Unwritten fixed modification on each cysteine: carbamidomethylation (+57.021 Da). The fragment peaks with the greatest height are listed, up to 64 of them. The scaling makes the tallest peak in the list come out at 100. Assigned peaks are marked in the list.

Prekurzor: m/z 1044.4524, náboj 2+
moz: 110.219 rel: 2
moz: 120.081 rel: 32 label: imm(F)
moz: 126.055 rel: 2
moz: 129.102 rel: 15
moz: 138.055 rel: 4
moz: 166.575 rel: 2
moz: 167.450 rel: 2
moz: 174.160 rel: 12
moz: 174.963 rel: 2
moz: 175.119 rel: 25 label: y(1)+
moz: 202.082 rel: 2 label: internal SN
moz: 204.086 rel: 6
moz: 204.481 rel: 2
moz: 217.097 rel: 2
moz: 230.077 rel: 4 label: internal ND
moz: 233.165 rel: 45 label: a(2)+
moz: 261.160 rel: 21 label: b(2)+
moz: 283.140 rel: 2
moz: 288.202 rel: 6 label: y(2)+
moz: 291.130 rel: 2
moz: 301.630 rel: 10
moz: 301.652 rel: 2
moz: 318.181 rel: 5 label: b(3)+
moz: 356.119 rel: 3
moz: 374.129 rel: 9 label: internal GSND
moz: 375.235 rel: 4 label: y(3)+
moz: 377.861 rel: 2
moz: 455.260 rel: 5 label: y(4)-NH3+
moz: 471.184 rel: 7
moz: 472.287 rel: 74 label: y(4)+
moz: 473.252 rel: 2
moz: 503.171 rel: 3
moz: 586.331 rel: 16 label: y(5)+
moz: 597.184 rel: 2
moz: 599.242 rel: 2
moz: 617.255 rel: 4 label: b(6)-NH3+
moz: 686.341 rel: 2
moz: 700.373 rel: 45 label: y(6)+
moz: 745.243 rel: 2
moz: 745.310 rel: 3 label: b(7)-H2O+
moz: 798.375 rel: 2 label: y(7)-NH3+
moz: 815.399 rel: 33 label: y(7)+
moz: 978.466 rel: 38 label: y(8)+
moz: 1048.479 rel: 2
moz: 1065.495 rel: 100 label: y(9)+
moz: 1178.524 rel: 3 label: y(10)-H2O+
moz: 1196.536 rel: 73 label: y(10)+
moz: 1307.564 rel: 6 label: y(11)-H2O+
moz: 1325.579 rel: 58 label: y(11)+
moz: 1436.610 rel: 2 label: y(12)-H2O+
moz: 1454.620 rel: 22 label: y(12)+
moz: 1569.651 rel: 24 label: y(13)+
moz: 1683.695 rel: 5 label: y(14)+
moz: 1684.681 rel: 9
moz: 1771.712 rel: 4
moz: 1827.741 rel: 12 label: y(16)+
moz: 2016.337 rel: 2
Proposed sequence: FLGSNDEEMSYDNNPSIR 99%
Formula: C87H130N24O34S; Matched intensity: 86%; Stretches of unproven order: F1-L2

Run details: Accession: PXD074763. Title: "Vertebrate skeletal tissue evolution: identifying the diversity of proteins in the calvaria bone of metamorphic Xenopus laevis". Sample source (organism): Xenopus laevis. Recorded for this sample: material: calvaria bone (frontoparietal); time: stage NF60 (metamorphic tadpole). Proteolysis: trypsin. Measurements were performed with Q Exactive HF-X as the instrument. Processing: isotope clusters collapsed and converted to charge 1; other peaks left as measured.